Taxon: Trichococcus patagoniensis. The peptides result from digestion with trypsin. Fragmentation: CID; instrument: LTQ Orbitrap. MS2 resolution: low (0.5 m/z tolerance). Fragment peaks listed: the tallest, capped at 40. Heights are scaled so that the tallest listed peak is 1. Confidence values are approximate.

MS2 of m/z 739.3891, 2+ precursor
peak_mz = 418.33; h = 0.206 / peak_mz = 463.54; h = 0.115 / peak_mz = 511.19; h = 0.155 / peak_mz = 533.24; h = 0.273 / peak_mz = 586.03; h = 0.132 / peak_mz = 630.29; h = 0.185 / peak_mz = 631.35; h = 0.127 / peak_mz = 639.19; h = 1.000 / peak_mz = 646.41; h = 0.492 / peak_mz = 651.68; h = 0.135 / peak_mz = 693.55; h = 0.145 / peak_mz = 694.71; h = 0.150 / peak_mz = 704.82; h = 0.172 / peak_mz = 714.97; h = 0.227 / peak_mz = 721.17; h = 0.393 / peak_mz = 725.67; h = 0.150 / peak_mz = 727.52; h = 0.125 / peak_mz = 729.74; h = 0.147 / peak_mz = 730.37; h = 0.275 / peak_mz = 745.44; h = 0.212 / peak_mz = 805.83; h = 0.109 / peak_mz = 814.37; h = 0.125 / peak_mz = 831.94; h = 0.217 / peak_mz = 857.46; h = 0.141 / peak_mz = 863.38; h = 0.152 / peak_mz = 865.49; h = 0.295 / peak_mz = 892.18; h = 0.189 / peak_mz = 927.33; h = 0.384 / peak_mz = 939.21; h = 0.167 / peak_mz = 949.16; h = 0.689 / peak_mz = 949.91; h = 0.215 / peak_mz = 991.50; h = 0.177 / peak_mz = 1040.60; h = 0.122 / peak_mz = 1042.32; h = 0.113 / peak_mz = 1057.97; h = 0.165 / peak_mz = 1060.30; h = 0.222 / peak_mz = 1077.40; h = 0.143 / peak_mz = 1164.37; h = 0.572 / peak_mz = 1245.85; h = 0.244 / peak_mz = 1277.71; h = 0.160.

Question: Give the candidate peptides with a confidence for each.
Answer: TVLSQGFVLDGEGR - firm, 99%

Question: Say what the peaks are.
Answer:
y12^2	639.19
y9	949.16
y11	1164.37
y6	646.41
p-H2O^2	730.37
y5	533.24
y7	745.44
y4	418.33
y12	1277.71
b5-H2O	511.19
y10	1077.40
b8-H2O	814.37

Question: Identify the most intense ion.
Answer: m/z 639.19 is assigned as y12^2, that is, the last 12 residues (LSQGFVLDGEGR), charge 2+.

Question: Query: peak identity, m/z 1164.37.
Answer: m/z 1164.37 is assigned as y11, that is, the last 11 residues (SQGFVLDGEGR), charge 1+.